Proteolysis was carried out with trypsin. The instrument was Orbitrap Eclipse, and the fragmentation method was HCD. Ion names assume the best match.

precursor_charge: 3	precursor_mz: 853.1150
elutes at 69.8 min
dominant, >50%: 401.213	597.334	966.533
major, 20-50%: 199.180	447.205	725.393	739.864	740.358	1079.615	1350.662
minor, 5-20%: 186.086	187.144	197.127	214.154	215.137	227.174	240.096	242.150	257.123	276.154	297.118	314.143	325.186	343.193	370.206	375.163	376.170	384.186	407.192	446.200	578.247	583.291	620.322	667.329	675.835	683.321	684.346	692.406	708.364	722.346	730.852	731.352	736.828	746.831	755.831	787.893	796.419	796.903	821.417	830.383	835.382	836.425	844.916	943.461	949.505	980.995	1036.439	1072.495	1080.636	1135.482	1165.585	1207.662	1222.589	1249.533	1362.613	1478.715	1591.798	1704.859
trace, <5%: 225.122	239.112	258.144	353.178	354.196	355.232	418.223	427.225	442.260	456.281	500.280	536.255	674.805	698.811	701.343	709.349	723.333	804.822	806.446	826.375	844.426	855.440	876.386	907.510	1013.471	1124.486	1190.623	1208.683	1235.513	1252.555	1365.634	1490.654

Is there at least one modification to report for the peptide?
No, none to report.

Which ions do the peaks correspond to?
m/z 186.086: int. GQ
m/z 197.127: int. PV
m/z 199.180: a2+
m/z 214.154: int. QI-CO
m/z 227.174: b2+
m/z 242.150: int. QI
m/z 257.123: int. QQ
m/z 314.143: int. GQQ
m/z 325.186: int. QPV
m/z 354.196: y6-H2O++
m/z 355.232: int. QIL
m/z 370.206: int. QQI
m/z 384.186: y3-NH3+
m/z 401.213: y3+
m/z 418.223: y7-H2O++
m/z 427.225: y7++
m/z 442.260: b4+
m/z 500.280: y4+
m/z 583.291: b10++
m/z 597.334: y5+
m/z 667.329: b12-NH3++
m/z 675.835: b12++
m/z 692.406: b6+
m/z 708.364: y6-NH3+
m/z 725.393: y6+
m/z 730.852: b13-H2O++
m/z 731.352: b13-NH3++
m/z 739.864: b13++
m/z 787.893: b14-NH3++
m/z 796.419: b14++
m/z 806.446: b7+
m/z 836.425: y7-NH3+
m/z 844.426: b15-NH3++
m/z 907.510: b8+
m/z 949.505: y8-NH3+
m/z 966.533: y8+
m/z 980.995: b17++
m/z 1079.615: y9+
m/z 1165.585: b10+
m/z 1207.662: y10+
m/z 1222.589: b11+
m/z 1350.662: b12+
m/z 1478.715: b13+
m/z 1591.798: b14+
m/z 1704.859: b15+

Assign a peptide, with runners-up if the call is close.
1) IINTIHNTEEGQQILQQPVPER (prob. 99%)
Another precursor seems to contribute: TIQLNVC(cam)NDEEIEK (2+), giving b2+ 215.137, y2+ 276.154, b3+ 343.193, b4+ 456.281, y7+ 876.386, b8+ 943.461, y9+ 1135.482, y10+ 1249.533, y11+ 1362.613